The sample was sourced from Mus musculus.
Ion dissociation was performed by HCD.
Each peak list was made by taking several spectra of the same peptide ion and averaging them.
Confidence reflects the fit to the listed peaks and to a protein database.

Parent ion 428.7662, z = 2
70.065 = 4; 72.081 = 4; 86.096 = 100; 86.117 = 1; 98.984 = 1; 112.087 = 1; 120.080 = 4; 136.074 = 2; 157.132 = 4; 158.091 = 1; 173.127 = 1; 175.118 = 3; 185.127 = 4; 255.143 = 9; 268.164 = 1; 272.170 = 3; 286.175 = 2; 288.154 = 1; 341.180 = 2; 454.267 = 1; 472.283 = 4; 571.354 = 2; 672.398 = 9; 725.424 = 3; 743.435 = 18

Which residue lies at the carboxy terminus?
That is arginine (R).

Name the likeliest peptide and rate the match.
#1 LASISLPR, 0.99

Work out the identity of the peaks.
86.096  imm. L/I
743.435  y7
255.143  y2-NH3
672.398  y6
70.065  imm. P
185.127  b2
157.132  a2
725.424  y7-H2O
272.170  y2
175.118  y1
288.154  int. SIS
454.267  b5-H2O
112.087  imm. R-NH3
158.091  y1-NH3

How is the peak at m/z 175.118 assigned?
The peak at m/z 175.118 is assigned to y1, which represents the last residue (R), charge 1+.

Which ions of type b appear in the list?
b2.